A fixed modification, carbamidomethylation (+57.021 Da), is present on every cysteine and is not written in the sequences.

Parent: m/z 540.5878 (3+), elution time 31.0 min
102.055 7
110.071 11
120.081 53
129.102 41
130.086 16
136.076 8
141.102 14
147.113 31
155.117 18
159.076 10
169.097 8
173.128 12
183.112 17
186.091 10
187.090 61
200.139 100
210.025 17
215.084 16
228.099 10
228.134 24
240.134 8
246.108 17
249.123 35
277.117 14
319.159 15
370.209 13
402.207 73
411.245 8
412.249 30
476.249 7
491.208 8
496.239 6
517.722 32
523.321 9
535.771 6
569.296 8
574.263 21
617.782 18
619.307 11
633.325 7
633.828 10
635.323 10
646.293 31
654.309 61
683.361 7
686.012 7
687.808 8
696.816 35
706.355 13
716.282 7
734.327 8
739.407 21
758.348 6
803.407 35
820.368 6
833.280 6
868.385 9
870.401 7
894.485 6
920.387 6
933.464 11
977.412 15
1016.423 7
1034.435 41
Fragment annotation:
  147.113 y_1 +K
  319.159 y_3 +GD
  491.208 y_5 +GD
  246.108 y_5++
  619.307 y_6 +K
  734.327 y_7 +D
  920.387 y_9 +GE
  977.412 y_10 +G
  1034.435 y_11 +G
  517.722 y_11++
  574.263 y_12++ +L
  617.782 y_13++ +S
  646.293 y_14++ +G
  696.816 y_15++ +T
  228.134 b_2 +NL
  129.102 y_1-H2O
  130.086 y_1-NH3
  1016.423 y_11-H2O
  687.808 y_15-H2O++
  569.296 b_6-NH3
  200.139 a_2
  102.055 imm E
Putative peptide: NLTGSLGGGEDKGDGDK
Match probability: 0.99
Mods: none
Elemental formula: C64H106N20O29
Calculated monoisotopic mass: 1618.7435 Da
Bond coverage: 12 of 16
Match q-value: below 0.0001
Taxon: Homo sapiens
Observed mass: 1618.742 Da
Residues the ladder does not order: N1-L2, G9-E10, G13-D14, G15-D16

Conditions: The biological material was derived from Homo sapiens. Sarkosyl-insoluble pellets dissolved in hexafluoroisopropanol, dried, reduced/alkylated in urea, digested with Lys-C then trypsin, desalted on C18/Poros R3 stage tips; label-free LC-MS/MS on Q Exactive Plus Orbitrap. Conditions of this sample: material: brain; extract: sarkosyl-insoluble fraction; clinical group: Parkinson's disease; method: label-free LC-MS/MS, Q Exactive Plus. Digestion was done with trypsin. Precursor fragmentation: HCD.